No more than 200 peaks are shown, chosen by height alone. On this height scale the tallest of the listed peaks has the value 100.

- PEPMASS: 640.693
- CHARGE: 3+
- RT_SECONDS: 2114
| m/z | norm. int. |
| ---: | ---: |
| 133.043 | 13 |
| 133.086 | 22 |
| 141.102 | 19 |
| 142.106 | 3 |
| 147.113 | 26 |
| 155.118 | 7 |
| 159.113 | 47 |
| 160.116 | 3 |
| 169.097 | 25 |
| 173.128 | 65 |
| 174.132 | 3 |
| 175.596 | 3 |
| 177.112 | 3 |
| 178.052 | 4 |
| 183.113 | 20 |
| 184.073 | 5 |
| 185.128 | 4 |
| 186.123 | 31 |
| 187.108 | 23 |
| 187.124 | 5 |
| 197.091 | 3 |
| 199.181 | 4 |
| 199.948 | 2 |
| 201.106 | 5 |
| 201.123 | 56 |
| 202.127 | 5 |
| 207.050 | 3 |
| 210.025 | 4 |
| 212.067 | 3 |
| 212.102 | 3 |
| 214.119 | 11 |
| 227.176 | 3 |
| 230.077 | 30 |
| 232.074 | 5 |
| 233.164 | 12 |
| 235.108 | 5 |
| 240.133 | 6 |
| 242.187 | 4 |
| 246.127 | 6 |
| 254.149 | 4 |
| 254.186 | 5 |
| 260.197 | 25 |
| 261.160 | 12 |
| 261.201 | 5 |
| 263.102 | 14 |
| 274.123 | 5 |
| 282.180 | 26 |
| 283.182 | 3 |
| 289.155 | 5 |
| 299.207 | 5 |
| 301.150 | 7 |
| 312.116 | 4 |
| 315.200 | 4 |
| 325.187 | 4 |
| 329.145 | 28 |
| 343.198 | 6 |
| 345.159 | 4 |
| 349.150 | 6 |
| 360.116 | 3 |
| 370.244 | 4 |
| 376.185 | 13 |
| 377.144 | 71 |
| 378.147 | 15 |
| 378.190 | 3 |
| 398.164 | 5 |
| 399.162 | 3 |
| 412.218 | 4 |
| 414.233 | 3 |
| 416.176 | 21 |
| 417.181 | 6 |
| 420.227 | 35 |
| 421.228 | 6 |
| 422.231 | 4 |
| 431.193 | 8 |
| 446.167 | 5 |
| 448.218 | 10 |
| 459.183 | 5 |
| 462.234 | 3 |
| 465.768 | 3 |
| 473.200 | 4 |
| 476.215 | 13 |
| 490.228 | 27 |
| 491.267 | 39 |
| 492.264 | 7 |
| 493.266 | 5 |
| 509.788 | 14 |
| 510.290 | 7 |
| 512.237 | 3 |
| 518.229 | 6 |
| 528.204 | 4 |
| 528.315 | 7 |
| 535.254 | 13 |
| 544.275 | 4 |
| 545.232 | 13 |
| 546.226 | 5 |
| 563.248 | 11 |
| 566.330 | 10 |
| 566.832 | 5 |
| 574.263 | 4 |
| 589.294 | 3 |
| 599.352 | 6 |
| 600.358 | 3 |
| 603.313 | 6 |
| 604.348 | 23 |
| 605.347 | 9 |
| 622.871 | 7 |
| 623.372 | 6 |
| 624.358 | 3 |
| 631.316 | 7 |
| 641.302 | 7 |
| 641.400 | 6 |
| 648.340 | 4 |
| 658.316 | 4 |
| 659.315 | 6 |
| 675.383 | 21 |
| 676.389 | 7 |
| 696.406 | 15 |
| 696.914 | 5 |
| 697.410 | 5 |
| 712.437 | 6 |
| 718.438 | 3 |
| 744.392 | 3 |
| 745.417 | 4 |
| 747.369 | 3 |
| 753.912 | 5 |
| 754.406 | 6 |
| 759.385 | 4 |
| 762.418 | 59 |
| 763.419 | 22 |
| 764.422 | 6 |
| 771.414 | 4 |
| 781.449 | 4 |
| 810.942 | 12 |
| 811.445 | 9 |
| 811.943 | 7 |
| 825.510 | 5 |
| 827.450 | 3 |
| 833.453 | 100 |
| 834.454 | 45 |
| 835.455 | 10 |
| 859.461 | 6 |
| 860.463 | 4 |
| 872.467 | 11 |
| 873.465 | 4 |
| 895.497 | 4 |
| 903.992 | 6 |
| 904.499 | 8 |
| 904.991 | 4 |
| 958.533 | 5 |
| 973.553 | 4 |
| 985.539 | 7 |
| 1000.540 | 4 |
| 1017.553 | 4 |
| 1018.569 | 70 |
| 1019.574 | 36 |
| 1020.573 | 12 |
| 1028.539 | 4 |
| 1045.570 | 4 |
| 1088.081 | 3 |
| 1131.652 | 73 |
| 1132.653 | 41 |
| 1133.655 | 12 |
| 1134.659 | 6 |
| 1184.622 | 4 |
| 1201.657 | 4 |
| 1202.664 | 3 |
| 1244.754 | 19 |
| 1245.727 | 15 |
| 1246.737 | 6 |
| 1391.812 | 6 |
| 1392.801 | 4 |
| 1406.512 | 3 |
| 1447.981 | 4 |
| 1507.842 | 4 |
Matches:
1. ISVNDFIIK[+57.0215]ASALAC[+57.0215]LK	90%
PTMs: carbamidomethylation on K9 and carbamidomethylation on C15; Calculated monoisotopic mass: 1919.0550 Da; Intensity explained: 74%; Cleavages seen: 16 of 16; Measured neutral mass: 1919.057 Da; Order not shown by the fragments: none
Fragment ions:
y1 147.113
y2 260.197
y3 420.227
y4 491.267
y5 604.348
y6 675.383
y7 762.418
y8 833.453
y9 1018.569
y9 2+ 509.788
y10 1131.652
y10 2+ 566.330
y11 2+ 622.871
y12 1391.812
y12 2+ 696.406
y14 2+ 810.942
y16 2+ 903.992
b2 201.123
b4 414.233
y2-H2O 242.187
b2-H2O 183.113
b3-H2O 282.180
b5-NH3 512.237
b6-H2O 658.316
a2 173.128
internal SV-CO 159.113
internal SV-H2O 169.097
internal AL 185.128
internal VN-CO 186.123
internal SV 187.108
internal II-CO 199.181
internal VN 214.119
internal II 227.176
internal ND 230.077
internal AC[+57.0215] 232.074
internal FI-CO 233.164
internal DF-CO 235.108
internal C[+57.0215]L-CO 246.127
internal FI 261.160
internal DF 263.102
internal C[+57.0215]L 274.123
internal IK[+57.0215] 299.207
internal SVN 301.150
internal VND 329.145
internal ASAL 343.198
internal LAC[+57.0215] 345.159
internal IK[+57.0215]A 370.244
internal DFI 376.185
internal NDF 377.144
internal SVND 416.176
internal VNDF 476.215
internal NDFI 490.228
immonium C(cam) 133.043
internal SV-CO M+1 160.116
a2 M+1 174.132
b2 M+1 202.127
y2 M+1 261.201
b3-H2O M+1 283.182
internal NDF M+1 378.147
internal SVND M+1 417.181
y3 M+1 421.228
y9 2+ M+1 510.290
y10 2+ M+1 566.832
y5 M+1 605.347
y11 2+ M+1 623.372
y6 M+1 676.389
y12 2+ M+1 696.914
y12 2+ M+2 697.410
y7 M+1 763.419
y7 M+2 764.422
y14 2+ M+1 811.445
y14 2+ M+2 811.943
y8 M+1 834.454
y8 M+2 835.455
y16 2+ M+1 904.499
y9 M+1 1019.574
y9 M+2 1020.573
y10 M+1 1132.653
y10 M+2 1133.655
y10 M+3 1134.659

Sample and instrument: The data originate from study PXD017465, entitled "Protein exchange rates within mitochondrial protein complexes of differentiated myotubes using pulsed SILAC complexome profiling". The origin of the sample is Mus musculus. The sample: strain: C2C12; material: differentiated myotubes, mitochondrial fraction; treatment: pulsed SILAC heavy arginine and lysine; time: 7 hours labelling. Proteolytic enzyme: trypsin. MS/MS on Q Exactive, fragmentation by HCD.